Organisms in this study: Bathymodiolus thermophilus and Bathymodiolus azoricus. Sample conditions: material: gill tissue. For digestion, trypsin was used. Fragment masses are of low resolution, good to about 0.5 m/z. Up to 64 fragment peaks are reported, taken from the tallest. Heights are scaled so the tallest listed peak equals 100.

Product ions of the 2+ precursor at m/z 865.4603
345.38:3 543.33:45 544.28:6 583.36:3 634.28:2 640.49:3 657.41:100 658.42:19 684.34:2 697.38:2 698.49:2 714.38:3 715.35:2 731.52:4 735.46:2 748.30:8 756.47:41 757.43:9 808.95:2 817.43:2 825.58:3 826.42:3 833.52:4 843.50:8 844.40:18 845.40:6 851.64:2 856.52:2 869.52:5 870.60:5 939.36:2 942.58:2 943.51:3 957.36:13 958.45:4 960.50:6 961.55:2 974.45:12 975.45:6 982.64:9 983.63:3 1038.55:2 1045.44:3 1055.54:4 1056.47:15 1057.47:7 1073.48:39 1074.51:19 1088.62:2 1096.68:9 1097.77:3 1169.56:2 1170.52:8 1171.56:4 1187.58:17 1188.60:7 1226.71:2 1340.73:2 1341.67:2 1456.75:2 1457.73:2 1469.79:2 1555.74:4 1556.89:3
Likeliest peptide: IFEDENILVNPTAVR - 99%
Formula: C77H124N20O25
Share of listed intensity explained: 87%
Backbone bonds with an ion: 11 of 14
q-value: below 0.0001
Measured neutral mass: 1728.906 Da
Order not fixed by the main ion series: D4-E5, P11-A13
Annotated peaks:
  543.33 y_5
  657.41 y_6
  756.47 y_7
  869.52 y_8
  982.64 y_9
  1096.68 y_10
  1340.73 y_12
  1469.79 y_13
  735.46 y_13++
  808.95 y_14++
  634.28 b_5
  748.30 b_6
  974.45 b_8
  1073.48 b_9
  1187.58 b_10
  1456.75 b_13
  1555.74 b_14
  843.50 b_7-H2O
  844.40 b_7-NH3
  957.36 b_8-NH3
  1055.54 b_9-H2O
  1056.47 b_9-NH3
  1169.56 b_10-H2O
  1170.52 b_10-NH3
  856.52 p-H2O++
  544.28 y_5 iso1
  658.42 y_6 iso1
  757.43 y_7 iso1
  845.40 b_7-NH3 iso1
  958.45 b_8-NH3 iso1
  975.45 b_8 iso1
  983.63 y_9 iso1
  1057.47 b_9-NH3 iso1
  1074.51 b_9 iso1
  1097.77 y_10 iso1
  1171.56 b_10-NH3 iso1
  1188.60 b_10 iso1
  1457.73 b_13 iso1
  1556.89 b_14 iso1